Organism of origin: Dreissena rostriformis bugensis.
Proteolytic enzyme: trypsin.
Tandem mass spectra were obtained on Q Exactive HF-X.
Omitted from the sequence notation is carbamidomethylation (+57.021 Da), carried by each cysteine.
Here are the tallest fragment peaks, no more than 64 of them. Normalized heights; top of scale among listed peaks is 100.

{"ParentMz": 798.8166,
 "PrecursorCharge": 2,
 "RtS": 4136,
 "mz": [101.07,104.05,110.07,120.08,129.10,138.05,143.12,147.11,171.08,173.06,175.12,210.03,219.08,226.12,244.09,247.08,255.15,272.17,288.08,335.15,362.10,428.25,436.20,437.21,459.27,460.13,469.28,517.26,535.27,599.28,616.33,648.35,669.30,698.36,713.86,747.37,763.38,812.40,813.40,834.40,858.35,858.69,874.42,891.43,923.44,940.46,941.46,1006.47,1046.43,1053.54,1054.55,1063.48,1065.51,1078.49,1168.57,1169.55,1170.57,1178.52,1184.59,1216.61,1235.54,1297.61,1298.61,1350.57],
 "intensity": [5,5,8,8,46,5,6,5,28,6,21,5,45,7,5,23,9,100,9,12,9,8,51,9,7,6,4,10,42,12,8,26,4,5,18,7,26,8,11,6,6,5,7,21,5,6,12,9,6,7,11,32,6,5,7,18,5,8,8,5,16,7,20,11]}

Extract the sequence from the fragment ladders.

The neutral mass of the precursor (m/z 798.8166, 2+) is 1595.619 Da.

In the y series, reading runs from the C-terminus and begins at water plus a proton (19.018):
y1 175.12: +156.10 = R
y2 335.15: +160.03 = C(+57.02)
y3 436.20: +101.05 = T
y4 535.27: +99.07 = V
y5 648.35: +113.08 = L/I
y6 763.38: +115.03 = D
y7 891.43: +128.05 = Q
y8 1006.47: +115.04 = D
y9 1063.48: +57.01 = G
y10 1178.52: +115.04 = D
y11 1235.54: +57.02 = G
y12 1350.57: +115.03 = D
The whole peptide (MH+) lies 246.06 above the last y ion, matching possibly D + M (order not shown)

Beginning at a proton (1.007), read the b ions from the N-terminus:
b2 247.08: +246.07 = possibly D + M (order not shown)
b3 362.10: +115.02 = D

So far the sequence reads <gap 246.07>DGDGDQDLVTCR, with masses in place of the unread parts. Mass does not tell L from I, so L stands for either.

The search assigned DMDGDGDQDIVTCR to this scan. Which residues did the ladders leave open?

- DM: calculated 246.067, observed 246.07
Its calculated mass is 1595.619 Da, and the precursor gives 1595.619.

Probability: 0.99
Peak annotations: 436.20 -> y3, 219.08 -> a2, 535.27 -> y4, 1063.48 -> y9, 648.35 -> y5, 763.38 -> y6, 247.08 -> b2, 891.43 -> y7, 175.12 -> y1, 1235.54 -> y11, 335.15 -> y2, 1350.57 -> y12, 517.26 -> y4-H2O, 288.08 -> internal DGD, 362.10 -> b3, 1006.47 -> y8, 1178.52 -> y10, 874.42 -> y7-NH3, 173.06 -> internal DG, 104.05 -> imm M, 101.07 -> imm Q, 244.09 -> internal DQ